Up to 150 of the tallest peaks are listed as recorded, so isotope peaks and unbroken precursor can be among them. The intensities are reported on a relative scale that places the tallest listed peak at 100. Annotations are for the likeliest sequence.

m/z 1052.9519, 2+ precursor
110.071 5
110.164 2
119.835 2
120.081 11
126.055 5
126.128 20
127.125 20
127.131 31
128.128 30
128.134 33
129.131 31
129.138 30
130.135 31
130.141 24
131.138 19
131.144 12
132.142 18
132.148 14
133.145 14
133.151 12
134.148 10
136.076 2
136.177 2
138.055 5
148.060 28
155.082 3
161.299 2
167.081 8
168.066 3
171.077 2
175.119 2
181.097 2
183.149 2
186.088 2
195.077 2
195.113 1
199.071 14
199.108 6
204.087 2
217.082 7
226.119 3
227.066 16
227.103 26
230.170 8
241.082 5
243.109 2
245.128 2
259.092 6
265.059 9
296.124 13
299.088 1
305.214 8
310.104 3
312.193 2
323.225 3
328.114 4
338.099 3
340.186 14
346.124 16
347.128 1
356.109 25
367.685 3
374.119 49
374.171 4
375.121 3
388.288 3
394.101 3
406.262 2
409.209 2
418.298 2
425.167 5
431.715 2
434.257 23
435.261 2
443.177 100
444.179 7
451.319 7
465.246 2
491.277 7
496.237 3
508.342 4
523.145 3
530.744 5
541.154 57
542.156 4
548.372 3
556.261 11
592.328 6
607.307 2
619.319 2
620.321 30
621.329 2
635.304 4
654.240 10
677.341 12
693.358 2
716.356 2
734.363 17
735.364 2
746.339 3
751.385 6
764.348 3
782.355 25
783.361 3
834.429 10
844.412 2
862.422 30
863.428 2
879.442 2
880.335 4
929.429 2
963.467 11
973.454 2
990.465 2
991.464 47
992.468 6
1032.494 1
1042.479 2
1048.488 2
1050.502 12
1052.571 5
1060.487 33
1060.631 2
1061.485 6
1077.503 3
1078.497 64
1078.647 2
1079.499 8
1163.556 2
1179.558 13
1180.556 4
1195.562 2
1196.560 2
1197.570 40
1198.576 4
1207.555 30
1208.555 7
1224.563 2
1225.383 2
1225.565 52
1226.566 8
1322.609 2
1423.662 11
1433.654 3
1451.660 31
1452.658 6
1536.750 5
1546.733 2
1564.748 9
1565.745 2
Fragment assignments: 148.060 -> y1 +E; 541.154 -> y4 +PS[Phospho]E; 654.240 -> y5 +L; 880.335 -> y7 +PE; 434.257 -> b1 +[TMTpro]-E; 491.277 -> b2 +G; 620.321 -> b3 +E; 677.341 -> b4 +G; 734.363 -> b5 +G; 862.422 -> b6 +Q; 991.464 -> b7 +E; 1078.497 -> b8 +S; 1225.565 -> b9 +F; 1322.609 -> b10 +P; 1451.660 -> b11 +E; 1564.748 -> b12 +L; 259.092 -> y2-H2O; 346.124 -> y3-H3PO4; 443.177 -> y4-H3PO4; 523.145 -> y4-H2O; 556.261 -> y5-H3PO4; 782.355 -> y7-H3PO4; 929.429 -> y8-H3PO4; 716.356 -> b5-H2O; 844.412 -> b6-H2O; 973.454 -> b7-H2O; 1060.487 -> b8-H2O; 1207.555 -> b9-H2O; 1433.654 -> b11-H2O; 1546.733 -> b12-H2O; 406.262 -> a1; 592.328 -> a3; 834.429 -> a6; 963.467 -> a7; 1050.502 -> a8; 1197.570 -> a9; 1423.662 -> a11; 1536.750 -> a12; 186.088 -> GQ internal; 199.071 -> ES-H2O internal; 199.108 -> PE-CO internal; 217.082 -> ES internal; 227.103 -> PE internal; 243.109 -> GGQ internal; 245.128 -> FP internal; 265.059 -> PS[Phospho] internal; 340.186 -> PEL internal; 374.171 -> FPE internal; 394.101 -> PS[Phospho]E internal; 120.081 -> F immonium; 305.214 -> intact tag; 126.128 -> reporter; 127.125 -> reporter; 127.131 -> reporter; 128.128 -> reporter; 128.134 -> reporter; 129.131 -> reporter; 129.138 -> reporter; 130.135 -> reporter; 130.141 -> reporter; 131.138 -> reporter; 131.144 -> reporter; 132.142 -> reporter; 132.148 -> reporter; 133.145 -> reporter; 133.151 -> reporter; 134.148 -> reporter; 347.128 -> y3-H3PO4 13C; 435.261 -> b1 13C; 444.179 -> y4-H3PO4 13C; 542.156 -> y4 13C; 621.329 -> b3 13C; 735.364 -> b5 13C; 783.361 -> y7-H3PO4 13C; 863.428 -> b6 13C; 992.468 -> b7 13C; 1061.485 -> b8-H2O 13C; 1079.499 -> b8 13C; 1198.576 -> a9 13C; 1208.555 -> b9-H2O 13C; 1226.566 -> b9 13C; 1452.658 -> b11 13C; 1565.745 -> b12 13C
Top hit: [TMTpro]-EGEGGQESFPELPS[Phospho]EE
Match confidence: almost certain
Modifications: a TMTpro tag on the N-terminus and phosphorylation on S14 | Calculated mass: 2103.8846 Da | Precursor error: +2.2 ppm | Matched intensity: 81% | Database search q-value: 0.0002 | From protein: Protein Niban 1 (NIBAN1, Q9BZQ8) | Protein positions: 913-928 | Residues the ladder does not order: P13-E15

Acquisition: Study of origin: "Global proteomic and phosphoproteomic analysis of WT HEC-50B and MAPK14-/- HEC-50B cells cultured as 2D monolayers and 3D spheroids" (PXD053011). Sample species: Homo sapiens. Conditions of this sample: strain: HEC-50B; material: cells; time: 12 days culture; extract: phosphopeptides (Fe-NTA enrichment); mixed conditions: wild type and MAPK14 knockout, 2D monolayer and 3D spheroid; fraction: 1. Protease for the digest: trypsin. Instrument = Orbitrap Exploris 480; fragmentation = HCD.